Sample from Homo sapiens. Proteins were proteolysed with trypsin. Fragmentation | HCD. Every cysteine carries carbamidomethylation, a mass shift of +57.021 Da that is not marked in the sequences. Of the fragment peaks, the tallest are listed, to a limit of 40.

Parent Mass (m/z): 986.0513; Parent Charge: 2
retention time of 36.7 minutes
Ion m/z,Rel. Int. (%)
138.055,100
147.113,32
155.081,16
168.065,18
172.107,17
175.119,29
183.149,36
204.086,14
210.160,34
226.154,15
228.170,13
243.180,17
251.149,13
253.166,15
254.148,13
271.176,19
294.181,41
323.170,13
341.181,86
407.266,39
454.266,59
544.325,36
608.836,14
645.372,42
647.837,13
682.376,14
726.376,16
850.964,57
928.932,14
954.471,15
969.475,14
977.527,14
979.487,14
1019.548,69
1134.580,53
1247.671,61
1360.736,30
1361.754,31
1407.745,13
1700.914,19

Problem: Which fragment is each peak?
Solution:
| m/z | ion |
|---|---|
| 147.11 | y1 +K |
| 294.18 | y2 +F |
| 407.27 | y3 +L |
| 544.33 | y4 +H |
| 645.37 | y5 +T |
| 1019.55 | y9 |
| 1134.58 | y10 +D |
| 1247.67 | y11 +L |
| 1360.74 | y12 +L |
| 1700.91 | y15 +PDK |
| 850.96 | y15++ |
| 172.11 | b1 +(+43.01)-K |
| 271.18 | b2 +V |
| 253.17 | b2-H2O |
| 254.15 | b2-NH3 |
| 243.18 | a2 |
| 977.53 | prec-NH3++ |
| 251.15 | int(HL) |
| 341.18 | int(PDK) |
| 454.27 | int(PDKL) |
| 682.38 | int(PDKLLD) |

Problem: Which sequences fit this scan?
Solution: (+43.01)-KVPDKLLDSSTVTHLFK
P(correct): 0.99

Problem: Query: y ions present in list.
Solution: y1, y2, y3, y4, y5, y9, y10, y11, y12 and y15.

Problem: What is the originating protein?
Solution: Proteasome subunit alpha type-6 (PSMA6, P60900), residues 55 to 71.